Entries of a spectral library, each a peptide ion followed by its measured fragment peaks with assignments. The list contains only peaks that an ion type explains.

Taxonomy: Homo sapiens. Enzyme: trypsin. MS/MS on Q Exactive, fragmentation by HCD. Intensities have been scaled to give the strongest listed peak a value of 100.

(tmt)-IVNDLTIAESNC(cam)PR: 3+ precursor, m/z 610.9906
| 102.055 | 9 | "imm E"
| 112.087 | 8 | "imm R-NH3"
| 133.043 | 9 | "imm C(cam)"
| 158.092 | 14 | "y1-NH3"
| 175.119 | 63 | "y1"
| 230.170 | 71 | "cleaved tag"
| 255.145 | 24 | "y2-NH3"
| 272.171 | 19 | "y2"
| 315.259 | 13 | "a1"
| 343.254 | 33 | "b1"
| 442.322 | 17 | "b2"
| 546.244 | 7 | "y4"
| 556.365 | 17 | "b3"
| 633.276 | 29 | "y5"
| 671.391 | 100 | "b4"
| 762.318 | 22 | "y6"
| 784.475 | 17 | "b5"
| 833.356 | 38 | "y7"
| 867.512 | 28 | "b6-H2O"
| 885.523 | 16 | "b6"
| 946.440 | 8 | "y8"
Assignment confidence: 99%

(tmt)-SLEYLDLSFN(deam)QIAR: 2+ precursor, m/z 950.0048
| 101.071 | 3 | "imm Q"
| 112.087 | 6 | "imm R-NH3"
| 120.081 | 15 | "imm F"
| 136.076 | 12 | "imm Y"
| 158.092 | 12 | "y1-NH3"
| 175.119 | 43 | "y1"
| 185.128 | 3 | "IA internal"
| 201.123 | 3 | "LS internal"
| 207.113 | 3 | "SF-CO internal"
| 214.155 | 7 | "QI-CO internal"
| 216.098 | 4 | "N(deam)Q-CO internal"
| 229.118 | 3 | "LD internal"
| 229.129 | 12 | "y2-NH3"
| 230.170 | 53 | "cleaved tag"
| 235.108 | 3 | "SF internal"
| 242.150 | 4 | "QI internal"
| 244.093 | 12 | "N(deam)Q internal"
| 246.156 | 7 | "y2"
| 289.207 | 13 | "a1"
| 317.202 | 38 | "b1"
| 342.214 | 4 | "y3-NH3"
| 359.240 | 5 | "y3"
| 391.161 | 3 | "FN(deam)Q internal"
| 402.291 | 11 | "a2"
| 430.286 | 16 | "b2"
| 469.288 | 15 | "y4-H2O"
| 470.269 | 10 | "y4-NH3"
| 487.298 | 100 | "y4"
| 531.334 | 10 | "a3"
| 559.329 | 40 | "b3"
| 585.297 | 4 | "y5-NH3"
| 602.325 | 15 | "y5"
| 694.397 | 7 | "a4"
| 722.392 | 20 | "b4"
| 835.476 | 8 | "b5"
| 1063.587 | 6 | "b7"
| 1064.540 | 3 | "y9"
| 1132.608 | 3 | "b8-H2O"
| 1150.619 | 4 | "b8"
| 1340.684 | 3 | "y11"
| 1412.714 | 4 | "b10"
Assignment confidence: 99%

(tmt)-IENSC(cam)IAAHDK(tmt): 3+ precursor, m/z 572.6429
| 110.072 | 81 | "imm H"
| 133.043 | 34 | "imm C(cam)"
| 230.170 | 100 | "cleaved tag"
| 314.684 | 37 | "y3++"
| 315.259 | 8 | "a1"
| 343.254 | 18 | "b1"
| 376.275 | 82 | "y1"
| 472.296 | 20 | "b2"
| 491.302 | 56 | "y2"
| 558.345 | 31 | "a3"
| 586.339 | 23 | "b3"
| 628.362 | 30 | "y3"
| 645.376 | 83 | "a4"
| 655.360 | 10 | "b4-H2O"
| 673.371 | 25 | "b4"
| 699.397 | 17 | "y4"
| 770.433 | 14 | "y5"
| 805.407 | 18 | "a5"
| 833.401 | 43 | "b5"
| 946.483 | 9 | "b6"
| 1017.520 | 9 | "b7"
Assignment confidence: 99%

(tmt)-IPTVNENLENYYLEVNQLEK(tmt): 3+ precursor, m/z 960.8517
| 102.055 | 14 | "imm E"
| 136.076 | 100 | "imm Y"
| 200.139 | 6 | "NL-CO internal"
| 214.119 | 7 | "VN internal"
| 215.139 | 8 | "LE-CO internal"
| 226.082 | 25 | "NE-H2O internal"
| 228.134 | 8 | "NL internal"
| 230.170 | 94 | "cleaved tag"
| 243.109 | 15 | "NQ internal"
| 243.134 | 27 | "LE internal"
| 244.093 | 35 | "NE internal"
| 249.160 | 19 | "YL-CO internal"
| 250.118 | 15 | "NY-CO internal"
| 277.155 | 13 | "YL internal"
| 278.113 | 11 | "NY internal"
| 299.139 | 9 | "YY-CO internal"
| 315.259 | 31 | "a1"
| 327.134 | 7 | "YY internal"
| 339.166 | 6 | "ENL-H2O internal"
| 343.254 | 91 | "b1"
| 357.177 | 12 | "ENL internal"
| 358.136 | 10 | "NEN internal"
| 376.276 | 78 | "y1"
| 406.197 | 7 | "YLE internal"
| 407.156 | 7 | "ENY internal"
| 441.176 | 9 | "NYY internal"
| 487.308 | 10 | "y2-H2O"
| 505.318 | 71 | "y2"
| 523.345 | 6 | "b3-H2O"
| 541.355 | 28 | "b3"
| 612.428 | 7 | "a4"
| 618.402 | 48 | "y3"
| 640.423 | 48 | "b4"
| 655.305 | 6 | "PTVNEN internal"
| 729.434 | 10 | "y4-NH3"
| 746.462 | 16 | "y4"
| 754.465 | 27 | "b5"
| 843.477 | 8 | "y5-NH3"
| 860.503 | 44 | "y5"
| 883.508 | 22 | "b6"
| 997.551 | 31 | "b7"
| 1088.614 | 12 | "y7"
| 1110.636 | 11 | "b8"
| 1201.699 | 8 | "y8"
| 1239.678 | 8 | "b9"
| 1353.720 | 6 | "b10"
Assignment confidence: 99%